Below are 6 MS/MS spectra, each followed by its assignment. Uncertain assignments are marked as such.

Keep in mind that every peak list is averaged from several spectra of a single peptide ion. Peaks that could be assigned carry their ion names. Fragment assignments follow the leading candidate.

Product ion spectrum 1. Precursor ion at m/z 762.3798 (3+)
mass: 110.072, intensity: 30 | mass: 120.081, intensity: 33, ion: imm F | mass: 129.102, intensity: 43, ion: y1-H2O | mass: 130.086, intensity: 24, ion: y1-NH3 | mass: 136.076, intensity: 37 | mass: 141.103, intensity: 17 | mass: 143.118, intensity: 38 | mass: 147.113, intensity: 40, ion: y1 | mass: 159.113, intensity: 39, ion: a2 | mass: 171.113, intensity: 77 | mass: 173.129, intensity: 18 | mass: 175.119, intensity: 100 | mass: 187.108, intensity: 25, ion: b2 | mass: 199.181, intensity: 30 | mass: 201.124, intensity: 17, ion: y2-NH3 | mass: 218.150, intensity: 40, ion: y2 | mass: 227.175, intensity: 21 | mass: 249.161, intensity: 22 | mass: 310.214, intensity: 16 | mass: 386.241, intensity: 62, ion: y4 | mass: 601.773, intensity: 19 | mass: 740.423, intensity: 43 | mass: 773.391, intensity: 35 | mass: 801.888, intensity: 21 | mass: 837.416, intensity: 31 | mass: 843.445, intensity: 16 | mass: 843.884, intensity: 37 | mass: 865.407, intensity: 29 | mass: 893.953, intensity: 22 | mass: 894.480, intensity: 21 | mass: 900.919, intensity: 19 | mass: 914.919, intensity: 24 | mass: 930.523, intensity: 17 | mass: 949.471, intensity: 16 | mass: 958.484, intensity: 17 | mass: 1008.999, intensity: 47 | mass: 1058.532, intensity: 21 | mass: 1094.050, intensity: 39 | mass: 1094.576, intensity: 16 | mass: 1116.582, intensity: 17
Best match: VSTGSLIMVFEVAGEAGAAAPAAK plus a potassium ion in place of a proton (+37.956 Da), site not determined
Certainty: uncertain
Also possible: none

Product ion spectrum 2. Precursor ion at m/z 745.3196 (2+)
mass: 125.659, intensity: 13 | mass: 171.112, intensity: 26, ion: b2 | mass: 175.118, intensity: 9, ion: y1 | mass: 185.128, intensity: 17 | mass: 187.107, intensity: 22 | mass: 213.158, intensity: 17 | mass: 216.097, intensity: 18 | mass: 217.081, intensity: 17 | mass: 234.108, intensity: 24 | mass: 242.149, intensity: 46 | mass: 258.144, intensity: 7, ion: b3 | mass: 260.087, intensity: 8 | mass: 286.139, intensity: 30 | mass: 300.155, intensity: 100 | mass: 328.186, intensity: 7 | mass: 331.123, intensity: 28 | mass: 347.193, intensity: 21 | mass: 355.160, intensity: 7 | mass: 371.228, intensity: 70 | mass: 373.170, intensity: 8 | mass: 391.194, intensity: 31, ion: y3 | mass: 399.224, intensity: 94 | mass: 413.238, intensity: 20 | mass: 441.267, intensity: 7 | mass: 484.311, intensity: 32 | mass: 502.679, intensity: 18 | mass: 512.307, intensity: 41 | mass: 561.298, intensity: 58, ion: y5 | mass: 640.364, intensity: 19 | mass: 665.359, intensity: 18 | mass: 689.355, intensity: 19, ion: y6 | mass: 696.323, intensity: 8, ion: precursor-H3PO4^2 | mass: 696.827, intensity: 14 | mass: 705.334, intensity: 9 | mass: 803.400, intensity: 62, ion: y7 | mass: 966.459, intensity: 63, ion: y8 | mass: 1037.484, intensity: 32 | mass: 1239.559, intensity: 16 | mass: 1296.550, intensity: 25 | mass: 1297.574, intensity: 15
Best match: IGSD[+79.9663]AYNQGLSER
Certainty: secure
Also possible: none

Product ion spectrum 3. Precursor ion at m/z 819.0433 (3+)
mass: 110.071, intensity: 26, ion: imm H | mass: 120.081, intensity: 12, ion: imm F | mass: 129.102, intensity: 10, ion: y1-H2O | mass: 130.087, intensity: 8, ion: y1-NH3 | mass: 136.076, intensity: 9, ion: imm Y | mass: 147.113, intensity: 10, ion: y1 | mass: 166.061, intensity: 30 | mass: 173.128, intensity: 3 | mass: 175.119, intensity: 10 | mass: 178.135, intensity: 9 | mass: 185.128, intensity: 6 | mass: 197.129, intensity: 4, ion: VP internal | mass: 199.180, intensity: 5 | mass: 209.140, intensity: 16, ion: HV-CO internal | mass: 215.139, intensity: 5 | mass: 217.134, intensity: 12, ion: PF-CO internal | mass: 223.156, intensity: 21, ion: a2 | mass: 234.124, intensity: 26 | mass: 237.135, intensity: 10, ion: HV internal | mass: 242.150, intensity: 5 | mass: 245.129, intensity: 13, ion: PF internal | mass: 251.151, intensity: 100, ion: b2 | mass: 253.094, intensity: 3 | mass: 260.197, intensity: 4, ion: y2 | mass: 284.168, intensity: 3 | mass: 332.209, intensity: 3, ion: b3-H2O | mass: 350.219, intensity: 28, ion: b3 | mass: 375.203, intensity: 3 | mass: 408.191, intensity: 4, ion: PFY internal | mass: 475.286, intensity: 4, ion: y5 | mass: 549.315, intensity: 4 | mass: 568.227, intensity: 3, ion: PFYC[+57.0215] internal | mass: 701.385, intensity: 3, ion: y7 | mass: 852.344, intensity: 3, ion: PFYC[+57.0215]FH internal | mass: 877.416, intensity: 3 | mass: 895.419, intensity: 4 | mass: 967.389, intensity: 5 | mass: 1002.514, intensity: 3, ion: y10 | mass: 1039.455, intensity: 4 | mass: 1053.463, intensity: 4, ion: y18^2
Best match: LHVPFYC[+57.0215]FHDVDVSPEGASLK, carrying a potassium ion in place of a proton (+37.956 Da) at an undetermined site
Certainty: probable
Also possible: none

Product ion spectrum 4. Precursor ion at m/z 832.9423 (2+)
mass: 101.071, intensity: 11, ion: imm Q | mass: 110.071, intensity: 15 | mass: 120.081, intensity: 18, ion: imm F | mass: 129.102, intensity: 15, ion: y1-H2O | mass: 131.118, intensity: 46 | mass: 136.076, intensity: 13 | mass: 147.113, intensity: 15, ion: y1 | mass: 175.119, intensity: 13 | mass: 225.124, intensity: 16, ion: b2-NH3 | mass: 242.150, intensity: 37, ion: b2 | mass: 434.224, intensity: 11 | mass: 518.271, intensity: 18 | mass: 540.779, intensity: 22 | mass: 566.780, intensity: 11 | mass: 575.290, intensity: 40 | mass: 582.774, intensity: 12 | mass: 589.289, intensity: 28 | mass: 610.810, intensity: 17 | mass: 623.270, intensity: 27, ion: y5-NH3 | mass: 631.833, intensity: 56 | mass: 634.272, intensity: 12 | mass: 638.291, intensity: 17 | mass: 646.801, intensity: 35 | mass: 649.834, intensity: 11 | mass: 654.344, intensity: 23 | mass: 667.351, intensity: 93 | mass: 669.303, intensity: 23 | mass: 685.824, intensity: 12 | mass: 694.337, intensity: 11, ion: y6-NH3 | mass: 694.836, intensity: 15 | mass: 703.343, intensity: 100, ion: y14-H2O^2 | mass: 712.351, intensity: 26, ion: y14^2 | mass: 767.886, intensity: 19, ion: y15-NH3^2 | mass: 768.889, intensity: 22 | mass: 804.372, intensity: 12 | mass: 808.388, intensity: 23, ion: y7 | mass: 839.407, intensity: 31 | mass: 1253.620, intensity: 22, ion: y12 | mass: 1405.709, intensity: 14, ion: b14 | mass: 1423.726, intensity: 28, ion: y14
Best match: IQGIGAGFIPANLDLK and a potassium ion in place of a proton (+37.956 Da), position not fixed by the fragments
Certainty: probable
Also possible: none

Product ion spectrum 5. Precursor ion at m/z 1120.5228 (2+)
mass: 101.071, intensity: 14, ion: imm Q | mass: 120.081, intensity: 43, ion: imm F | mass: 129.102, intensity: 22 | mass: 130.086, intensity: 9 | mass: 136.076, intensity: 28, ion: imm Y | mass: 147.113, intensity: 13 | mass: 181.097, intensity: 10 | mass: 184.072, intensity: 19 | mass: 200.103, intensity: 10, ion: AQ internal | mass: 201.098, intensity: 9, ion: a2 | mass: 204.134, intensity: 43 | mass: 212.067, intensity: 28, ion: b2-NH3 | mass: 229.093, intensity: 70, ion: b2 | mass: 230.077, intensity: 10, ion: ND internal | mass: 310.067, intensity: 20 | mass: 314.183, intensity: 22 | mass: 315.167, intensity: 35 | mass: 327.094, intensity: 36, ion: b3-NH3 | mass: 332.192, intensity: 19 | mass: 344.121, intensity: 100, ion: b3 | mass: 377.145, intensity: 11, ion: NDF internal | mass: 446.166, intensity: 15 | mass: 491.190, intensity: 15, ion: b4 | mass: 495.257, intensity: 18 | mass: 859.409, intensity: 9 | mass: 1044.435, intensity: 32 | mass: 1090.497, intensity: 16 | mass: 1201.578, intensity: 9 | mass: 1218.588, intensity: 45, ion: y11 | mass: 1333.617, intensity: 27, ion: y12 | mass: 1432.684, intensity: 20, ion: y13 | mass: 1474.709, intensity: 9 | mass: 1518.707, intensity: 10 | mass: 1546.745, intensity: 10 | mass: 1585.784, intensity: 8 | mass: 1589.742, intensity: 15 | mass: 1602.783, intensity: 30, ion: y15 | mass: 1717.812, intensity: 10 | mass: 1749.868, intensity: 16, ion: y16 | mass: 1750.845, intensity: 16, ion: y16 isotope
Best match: NNDFFGLVDGLNFAAQYQGK, carrying a sodium ion in place of a proton (+21.982 Da) at an undetermined site
Certainty: probable
Also possible: none

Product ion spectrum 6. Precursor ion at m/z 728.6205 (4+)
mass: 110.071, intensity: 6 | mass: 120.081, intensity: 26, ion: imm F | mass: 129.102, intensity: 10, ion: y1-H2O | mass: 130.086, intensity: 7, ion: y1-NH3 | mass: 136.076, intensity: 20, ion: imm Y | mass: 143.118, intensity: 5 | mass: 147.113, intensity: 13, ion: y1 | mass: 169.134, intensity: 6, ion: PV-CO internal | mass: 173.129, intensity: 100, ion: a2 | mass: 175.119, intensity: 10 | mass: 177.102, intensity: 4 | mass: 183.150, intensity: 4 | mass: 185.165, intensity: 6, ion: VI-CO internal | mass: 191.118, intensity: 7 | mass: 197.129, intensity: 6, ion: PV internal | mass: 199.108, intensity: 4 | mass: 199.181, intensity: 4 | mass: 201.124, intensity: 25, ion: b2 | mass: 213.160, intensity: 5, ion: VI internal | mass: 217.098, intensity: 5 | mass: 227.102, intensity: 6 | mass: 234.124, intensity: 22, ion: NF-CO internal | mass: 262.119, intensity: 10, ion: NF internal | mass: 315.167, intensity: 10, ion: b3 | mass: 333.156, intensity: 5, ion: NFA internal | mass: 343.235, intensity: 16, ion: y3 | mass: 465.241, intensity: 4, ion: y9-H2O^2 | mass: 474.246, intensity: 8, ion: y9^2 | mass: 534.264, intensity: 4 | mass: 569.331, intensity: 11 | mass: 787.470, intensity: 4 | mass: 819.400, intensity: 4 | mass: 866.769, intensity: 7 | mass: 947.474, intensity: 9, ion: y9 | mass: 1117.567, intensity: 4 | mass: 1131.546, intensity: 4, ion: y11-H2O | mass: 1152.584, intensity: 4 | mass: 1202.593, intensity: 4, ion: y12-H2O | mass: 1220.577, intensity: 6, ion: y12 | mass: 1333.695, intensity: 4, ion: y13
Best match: SLNFATSDNRPLYVIASDGGLLPEPVK plus a potassium ion in place of a proton (+37.956 Da), site not determined
Certainty: probable
Also possible: none

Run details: organism=Escherichia coli. Frag. method: HCD.